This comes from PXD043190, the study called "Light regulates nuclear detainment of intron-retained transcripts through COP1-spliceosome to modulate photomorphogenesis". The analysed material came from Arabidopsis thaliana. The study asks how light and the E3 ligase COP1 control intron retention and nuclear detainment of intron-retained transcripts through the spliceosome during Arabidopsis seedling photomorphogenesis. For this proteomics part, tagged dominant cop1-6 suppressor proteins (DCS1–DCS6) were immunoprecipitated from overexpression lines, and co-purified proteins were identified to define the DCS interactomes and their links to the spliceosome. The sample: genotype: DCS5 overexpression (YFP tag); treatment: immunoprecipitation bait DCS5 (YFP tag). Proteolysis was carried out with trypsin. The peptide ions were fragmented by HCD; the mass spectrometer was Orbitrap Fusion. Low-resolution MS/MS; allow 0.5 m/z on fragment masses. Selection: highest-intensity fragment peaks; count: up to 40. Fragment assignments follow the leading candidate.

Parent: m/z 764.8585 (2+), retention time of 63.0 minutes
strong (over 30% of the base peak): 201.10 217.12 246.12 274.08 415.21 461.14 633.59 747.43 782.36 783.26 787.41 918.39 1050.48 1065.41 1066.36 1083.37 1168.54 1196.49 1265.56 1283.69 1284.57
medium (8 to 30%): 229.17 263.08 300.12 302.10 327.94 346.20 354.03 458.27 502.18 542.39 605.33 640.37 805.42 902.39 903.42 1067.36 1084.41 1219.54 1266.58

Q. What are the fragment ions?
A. 246.12 y2 | 747.43 y7 | 903.42 y8 | 1050.48 y9 | 217.12 b2 | 782.36 b6 | 1083.37 b9 | 542.39 b9^2 | 1196.49 b10 | 1283.69 b11 | 229.17 y2-17 | 346.20 b3-18 | 461.14 b4-18 | 918.39 b8-18 | 1065.41 b9-18 | 1265.56 b11-18 | 783.26 b6 M+1 | 1066.36 b9-18 M+1 | 1084.41 b9 M+1 | 1284.57 b11 M+1

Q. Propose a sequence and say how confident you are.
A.
1. ESFDFRPGM[Oxidation]ISIN (0.99)

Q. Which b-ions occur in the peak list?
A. b2, b6, b9, b10 and b11.

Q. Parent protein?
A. S-adenosylmethionine synthase 4 (METK4, Q9LUT2), residues 339 to 351.